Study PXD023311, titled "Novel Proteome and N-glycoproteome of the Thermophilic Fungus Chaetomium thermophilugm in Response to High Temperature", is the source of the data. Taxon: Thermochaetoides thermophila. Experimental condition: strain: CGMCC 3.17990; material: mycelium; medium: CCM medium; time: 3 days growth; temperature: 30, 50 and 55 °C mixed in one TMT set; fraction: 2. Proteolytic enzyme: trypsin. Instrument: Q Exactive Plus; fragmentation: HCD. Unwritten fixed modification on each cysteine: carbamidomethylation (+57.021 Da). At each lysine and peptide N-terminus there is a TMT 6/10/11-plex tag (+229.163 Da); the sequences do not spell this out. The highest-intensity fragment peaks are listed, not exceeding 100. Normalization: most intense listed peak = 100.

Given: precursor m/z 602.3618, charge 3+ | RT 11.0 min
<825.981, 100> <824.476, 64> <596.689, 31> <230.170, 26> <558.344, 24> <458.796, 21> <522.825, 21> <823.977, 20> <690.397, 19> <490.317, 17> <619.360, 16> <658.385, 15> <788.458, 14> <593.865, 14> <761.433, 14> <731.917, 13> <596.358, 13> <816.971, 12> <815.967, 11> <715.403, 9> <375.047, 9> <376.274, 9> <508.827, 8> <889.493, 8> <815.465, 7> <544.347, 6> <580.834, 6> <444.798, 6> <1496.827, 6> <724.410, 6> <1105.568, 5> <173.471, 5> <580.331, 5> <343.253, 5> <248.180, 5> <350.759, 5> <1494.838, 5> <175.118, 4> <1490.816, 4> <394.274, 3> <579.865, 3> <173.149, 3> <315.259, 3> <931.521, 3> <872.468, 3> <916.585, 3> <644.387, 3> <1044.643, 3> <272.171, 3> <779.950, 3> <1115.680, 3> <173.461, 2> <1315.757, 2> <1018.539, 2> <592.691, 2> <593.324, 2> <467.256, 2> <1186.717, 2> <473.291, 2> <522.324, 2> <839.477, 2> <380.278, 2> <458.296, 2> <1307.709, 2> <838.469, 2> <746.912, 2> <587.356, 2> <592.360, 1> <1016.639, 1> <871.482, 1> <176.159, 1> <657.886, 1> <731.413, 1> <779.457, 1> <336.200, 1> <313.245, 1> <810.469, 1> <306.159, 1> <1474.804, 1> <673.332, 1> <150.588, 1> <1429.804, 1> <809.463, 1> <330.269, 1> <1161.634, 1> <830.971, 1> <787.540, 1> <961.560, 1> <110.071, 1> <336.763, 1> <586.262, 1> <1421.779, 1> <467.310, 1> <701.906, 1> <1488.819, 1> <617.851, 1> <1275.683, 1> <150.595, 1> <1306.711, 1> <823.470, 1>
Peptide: IKSEQAAENK (prob. 99%)
Modifications: only the fixed ones; Elemental formula: C70[13C]12H140N17[15N]3O24; Error: -1.5 ppm; Explained intensity: 45%; Bond coverage: 9 of 9; Neutral mass: 1804.064 Da
Labelled peaks: 596.689 = precursor-17^3 | 230.170 = cleaved tag | 558.344 = b6^2 | 458.796 = b4^2 | 522.825 = b5^2 | 690.397 = y4 | 490.317 = y2 | 619.360 = y3 | 658.385 = b8^2 | 593.865 = b7^2 | 761.433 = y5 | 731.917 = y9^2 | 596.358 = precursor-18^3 | 715.403 = b9^2 | 376.274 = y1 | 889.493 = y6 | 1105.568 = y8 | 343.253 = b1 | 350.759 = b2^2 | 394.274 = b3^2 | 315.259 = a1 | 872.468 = y6-17 | 916.585 = b4 | 1044.643 = b5 | 1115.680 = b6 | 1315.757 = b8 | 1018.539 = y7 | 1186.717 = b7 | 473.291 = y2-17 | 871.482 = y6-18 | 1429.804 = b9 | 787.540 = b3